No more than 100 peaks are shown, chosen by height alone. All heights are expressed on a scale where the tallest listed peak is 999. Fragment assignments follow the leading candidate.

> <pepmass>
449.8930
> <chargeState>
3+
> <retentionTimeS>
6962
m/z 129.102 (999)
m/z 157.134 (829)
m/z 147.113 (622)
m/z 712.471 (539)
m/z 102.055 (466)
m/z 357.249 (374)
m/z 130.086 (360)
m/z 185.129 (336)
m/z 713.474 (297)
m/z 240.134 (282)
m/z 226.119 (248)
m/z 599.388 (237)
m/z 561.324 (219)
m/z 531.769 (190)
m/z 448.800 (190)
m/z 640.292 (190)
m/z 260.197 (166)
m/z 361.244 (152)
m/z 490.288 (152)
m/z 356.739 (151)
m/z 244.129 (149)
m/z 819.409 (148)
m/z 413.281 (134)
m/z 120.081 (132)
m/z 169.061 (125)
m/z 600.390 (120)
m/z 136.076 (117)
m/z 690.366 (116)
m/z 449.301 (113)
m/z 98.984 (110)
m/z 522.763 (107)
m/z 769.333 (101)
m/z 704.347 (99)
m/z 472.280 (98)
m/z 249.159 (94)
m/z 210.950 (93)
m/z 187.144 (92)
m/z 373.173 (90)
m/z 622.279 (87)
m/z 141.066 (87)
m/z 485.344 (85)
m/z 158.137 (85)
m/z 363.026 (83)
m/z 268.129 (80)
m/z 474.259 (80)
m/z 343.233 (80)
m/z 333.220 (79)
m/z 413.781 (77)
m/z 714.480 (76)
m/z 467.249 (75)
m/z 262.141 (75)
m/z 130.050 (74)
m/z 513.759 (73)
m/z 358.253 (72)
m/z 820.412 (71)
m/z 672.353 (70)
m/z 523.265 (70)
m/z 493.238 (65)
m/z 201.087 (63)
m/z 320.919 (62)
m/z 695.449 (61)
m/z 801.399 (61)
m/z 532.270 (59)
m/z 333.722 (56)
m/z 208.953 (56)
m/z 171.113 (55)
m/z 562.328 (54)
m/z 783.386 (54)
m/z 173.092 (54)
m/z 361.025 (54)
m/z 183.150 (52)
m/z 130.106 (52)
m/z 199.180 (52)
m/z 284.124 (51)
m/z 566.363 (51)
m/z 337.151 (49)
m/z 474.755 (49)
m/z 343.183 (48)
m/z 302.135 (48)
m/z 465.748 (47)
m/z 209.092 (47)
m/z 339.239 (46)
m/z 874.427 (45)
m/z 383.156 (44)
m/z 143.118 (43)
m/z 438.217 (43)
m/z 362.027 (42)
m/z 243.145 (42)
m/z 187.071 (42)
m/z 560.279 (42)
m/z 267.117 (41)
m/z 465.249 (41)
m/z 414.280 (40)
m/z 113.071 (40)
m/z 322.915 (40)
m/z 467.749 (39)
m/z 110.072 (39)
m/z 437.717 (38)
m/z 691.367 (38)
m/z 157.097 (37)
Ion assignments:
ion	m/z
y1+	147.113
y2+	260.197
y3+	361.244
y4+	490.288
y5+	561.324
y6+	690.366
y7+	819.409
y8++	474.259
y9++	531.769
b2+	187.071
y1-H2O+	129.102
y1-NH3+	130.086
y3-H2O+	343.233
y4-H2O+	472.280
y6-H2O+	672.353
y7-H2O+	801.399
y8-H2O++	465.249
y8-NH3++	465.748
y9-H2O++	522.763
b2-H2O+	169.061
b3-H2O+	268.129
b4-H2O+	383.156
b6-H2O+	640.292
b7-H2O+	769.333
a1+	102.055
internal-AET-H2O	284.124
internal-AET	302.135
internal-N[+0.9840]KE	373.173
y1-H2O+ iso1	130.106
y9-H2O++ iso1	523.265
y9++ iso1	532.270
y5+ iso1	562.328
y6+ iso1	691.367
y7+ iso1	820.412
Leading candidate: EGVN[+0.9840]KEEAETIK (high, 99%)
Modified residues: deamidation on N4; Calculated mass: 1346.6565 Da; Precursor mass error: +0.5 ppm; Intensity explained: 42%; Backbone bonds with an ion: 10 of 11; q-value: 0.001; Order not fixed by the main ion series: E1-G2

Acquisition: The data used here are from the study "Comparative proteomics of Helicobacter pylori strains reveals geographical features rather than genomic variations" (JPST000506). Sample details: organism: Helicobacter pylori. The digest was prepared with trypsin.